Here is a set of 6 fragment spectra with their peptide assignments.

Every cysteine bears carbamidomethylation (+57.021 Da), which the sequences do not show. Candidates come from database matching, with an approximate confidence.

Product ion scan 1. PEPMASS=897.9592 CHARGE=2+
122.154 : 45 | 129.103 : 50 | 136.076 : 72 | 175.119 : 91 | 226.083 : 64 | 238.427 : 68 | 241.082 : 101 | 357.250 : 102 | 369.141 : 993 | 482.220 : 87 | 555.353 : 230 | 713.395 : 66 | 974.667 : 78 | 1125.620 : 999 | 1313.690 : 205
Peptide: [Gln->pyro-Glu]-QEQISTPESSGLPTPIK
Match probability: 0.90
Competing matches: none found
Matched peaks: y3 357.250, y5 555.353, y11 1125.620, y13 1313.690, b2 241.082, b3 369.141, b4 482.220, y1-H2O 129.103

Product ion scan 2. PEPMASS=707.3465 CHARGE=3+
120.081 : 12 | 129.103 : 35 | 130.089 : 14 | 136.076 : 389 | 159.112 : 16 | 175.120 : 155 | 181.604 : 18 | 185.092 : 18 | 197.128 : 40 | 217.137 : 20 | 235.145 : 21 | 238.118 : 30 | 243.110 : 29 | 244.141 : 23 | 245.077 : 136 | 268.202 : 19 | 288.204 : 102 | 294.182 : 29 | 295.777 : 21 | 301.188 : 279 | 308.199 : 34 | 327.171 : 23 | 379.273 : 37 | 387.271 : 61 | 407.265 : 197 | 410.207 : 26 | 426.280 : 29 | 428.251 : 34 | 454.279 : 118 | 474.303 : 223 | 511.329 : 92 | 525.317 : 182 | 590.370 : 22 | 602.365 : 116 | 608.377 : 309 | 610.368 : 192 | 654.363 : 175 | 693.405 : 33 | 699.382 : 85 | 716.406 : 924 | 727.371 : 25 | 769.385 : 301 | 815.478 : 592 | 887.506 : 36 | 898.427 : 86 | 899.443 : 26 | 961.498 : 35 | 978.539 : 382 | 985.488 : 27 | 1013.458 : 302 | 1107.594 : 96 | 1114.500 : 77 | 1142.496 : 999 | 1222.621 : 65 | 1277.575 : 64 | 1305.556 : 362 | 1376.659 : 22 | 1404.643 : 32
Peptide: RSPLAEDEDEYVNQSVIR
Match probability: 0.99
Competing matches: none found
Matched peaks: y1 175.120, y2 288.204, y3 387.271, y4 474.303, y5 602.365, y6 716.406, y7 815.478, y8 978.539, y9 1107.594, y10 1222.621, b2 244.141, b4 454.279, b5 525.317, b6 654.363, b7 769.385, b8 898.427, b9 1013.458, b10 1142.496, b11 1305.556, b12 1404.643, y6-NH3 699.382, a4 426.280, a10 1114.500, a11 1277.575, int(SP) 185.092, int(NQ) 243.110, int(ED) 245.077, int(QSVI) 428.251, imm Y 136.076

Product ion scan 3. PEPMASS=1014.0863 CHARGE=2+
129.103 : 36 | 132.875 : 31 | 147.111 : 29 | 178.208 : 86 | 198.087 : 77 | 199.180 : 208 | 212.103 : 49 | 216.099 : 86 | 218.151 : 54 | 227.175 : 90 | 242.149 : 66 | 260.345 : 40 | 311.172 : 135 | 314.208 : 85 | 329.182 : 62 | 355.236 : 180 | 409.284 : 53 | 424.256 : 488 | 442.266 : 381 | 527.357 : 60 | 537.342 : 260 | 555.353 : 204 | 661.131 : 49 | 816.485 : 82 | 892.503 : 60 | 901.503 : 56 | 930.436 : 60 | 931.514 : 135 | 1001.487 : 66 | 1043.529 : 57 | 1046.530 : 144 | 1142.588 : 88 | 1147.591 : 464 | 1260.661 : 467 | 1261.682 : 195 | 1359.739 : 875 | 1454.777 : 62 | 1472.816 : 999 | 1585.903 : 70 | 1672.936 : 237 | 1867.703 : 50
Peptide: IIQSIIVLTDDKVEEIAK
Match probability: 0.99
Competing matches: none found
Matched peaks: y1 147.111, y2 218.151, y7 816.485, y8 931.514, y9 1046.530, y10 1147.591, y11 1260.661, y12 1359.739, y13 1472.816, y14 1585.903, y15 1672.936, b2 227.175, b3 355.236, b4 442.266, b5 555.353, y1-H2O 129.103, y3-NH3 314.208, y16-NH3++ 892.503, b4-H2O 424.256, b5-H2O 537.342, a2 199.180, a5 527.357, int(QS-H2O) 198.087, int(QS) 216.099, int(IQ) 242.149, int(IQS-H2O) 311.172, int(IQS) 329.182

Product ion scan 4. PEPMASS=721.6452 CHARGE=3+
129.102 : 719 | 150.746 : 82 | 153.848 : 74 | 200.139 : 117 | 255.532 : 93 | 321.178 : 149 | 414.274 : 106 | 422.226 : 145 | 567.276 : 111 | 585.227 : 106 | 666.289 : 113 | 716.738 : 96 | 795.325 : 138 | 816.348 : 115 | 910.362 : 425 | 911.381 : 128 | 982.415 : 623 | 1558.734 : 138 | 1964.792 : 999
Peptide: KAPPKEDADDDADEEDTSSK
Match probability: 0.90
Competing matches: none found
Matched peaks: y3 321.178, y4 422.226, y6 666.289, y7 795.325, y8 910.362, y18++ 982.415, b2 200.139, y1-H2O 129.102, int(PPKED) 567.276

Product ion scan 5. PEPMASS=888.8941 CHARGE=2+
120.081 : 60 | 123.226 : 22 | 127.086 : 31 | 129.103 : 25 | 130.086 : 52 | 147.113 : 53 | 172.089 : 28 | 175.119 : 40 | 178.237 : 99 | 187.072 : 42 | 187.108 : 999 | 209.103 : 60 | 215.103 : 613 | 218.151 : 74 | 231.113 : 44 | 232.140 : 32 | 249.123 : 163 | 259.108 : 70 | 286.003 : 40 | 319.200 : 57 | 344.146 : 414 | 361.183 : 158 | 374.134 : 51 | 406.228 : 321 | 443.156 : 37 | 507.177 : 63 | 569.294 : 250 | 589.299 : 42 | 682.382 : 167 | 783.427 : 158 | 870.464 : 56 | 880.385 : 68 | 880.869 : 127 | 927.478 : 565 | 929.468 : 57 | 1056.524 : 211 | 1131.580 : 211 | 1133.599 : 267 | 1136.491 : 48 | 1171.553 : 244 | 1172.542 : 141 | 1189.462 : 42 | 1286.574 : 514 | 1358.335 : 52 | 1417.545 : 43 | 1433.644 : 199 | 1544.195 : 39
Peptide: DVEFDDEGSTLYSTAK
Match probability: 0.99
Competing matches: none found
Matched peaks: y1 147.113, y2 218.151, y3 319.200, y4 406.228, y5 569.294, y6 682.382, y7 783.427, y8 870.464, y9 927.478, y10 1056.524, y11 1171.553, y12 1286.574, y13 1433.644, b2 215.103, b3 344.146, y1-H2O 129.103, y1-NH3 130.086, a2 187.108, precursor-NH3++ 880.385, int(EG) 187.072, int(EFDD) 507.177, imm F 120.081

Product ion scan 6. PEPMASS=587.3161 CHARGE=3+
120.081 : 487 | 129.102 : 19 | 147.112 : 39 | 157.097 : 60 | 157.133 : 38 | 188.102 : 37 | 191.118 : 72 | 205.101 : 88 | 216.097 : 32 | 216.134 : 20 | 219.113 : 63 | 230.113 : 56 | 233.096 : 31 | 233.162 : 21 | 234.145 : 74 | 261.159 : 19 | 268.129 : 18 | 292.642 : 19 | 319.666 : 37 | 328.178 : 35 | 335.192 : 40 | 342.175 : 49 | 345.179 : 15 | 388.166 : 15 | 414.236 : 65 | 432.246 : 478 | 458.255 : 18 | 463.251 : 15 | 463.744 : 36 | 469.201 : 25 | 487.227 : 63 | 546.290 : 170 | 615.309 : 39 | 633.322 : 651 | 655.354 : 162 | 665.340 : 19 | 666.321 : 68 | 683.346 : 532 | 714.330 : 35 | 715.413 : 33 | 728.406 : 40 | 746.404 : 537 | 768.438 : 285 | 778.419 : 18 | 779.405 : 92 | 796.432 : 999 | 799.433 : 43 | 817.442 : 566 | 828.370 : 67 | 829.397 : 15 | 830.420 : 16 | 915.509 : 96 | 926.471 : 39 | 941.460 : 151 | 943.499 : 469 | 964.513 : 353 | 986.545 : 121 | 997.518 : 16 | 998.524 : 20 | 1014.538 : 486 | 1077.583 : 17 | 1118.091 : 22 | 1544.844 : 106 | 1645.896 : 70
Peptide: NTDRPVIFALSNPTSK
Match probability: 0.99
Competing matches: none found
Matched peaks: y1 147.112, y2 234.145, y3 335.192, y4 432.246, y5 546.290, y6 633.322, y7 746.404, y8 817.442, y9 964.513, y13++ 715.413, y14 1544.844, y15 1645.896, b2 216.097, b4 487.227, b5++ 292.642, b6 683.346, b6++ 342.175, b7 796.432, b8 943.499, b9 1014.538, y1-H2O 129.102, y2-H2O 216.134, y4-H2O 414.236, y6-H2O 615.309, y8-H2O 799.433, b6-H2O 665.340, b6-NH3 666.321, b7-H2O 778.419, b7-NH3 779.405, b8-NH3 926.471, b8-H2O++ 463.251, b8-NH3++ 463.744, b9-NH3 997.518, a2 188.102, a6 655.354, a7 768.438, a8 915.509, a9 986.545, int(FA-CO) 191.118, int(FA) 219.113, int(IF) 261.159, imm F 120.081, b9-NH3 M+1 998.524

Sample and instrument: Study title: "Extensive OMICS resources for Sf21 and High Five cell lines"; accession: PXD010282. Species listed for the study: Spodoptera frugiperda and Trichoplusia ni. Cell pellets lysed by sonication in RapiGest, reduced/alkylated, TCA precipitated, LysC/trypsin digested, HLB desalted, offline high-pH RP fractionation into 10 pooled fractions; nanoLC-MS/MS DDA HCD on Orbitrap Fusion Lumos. Digestion of the proteins employed trypsin. Charge deconvolution was applied to those fragments whose charge was readable.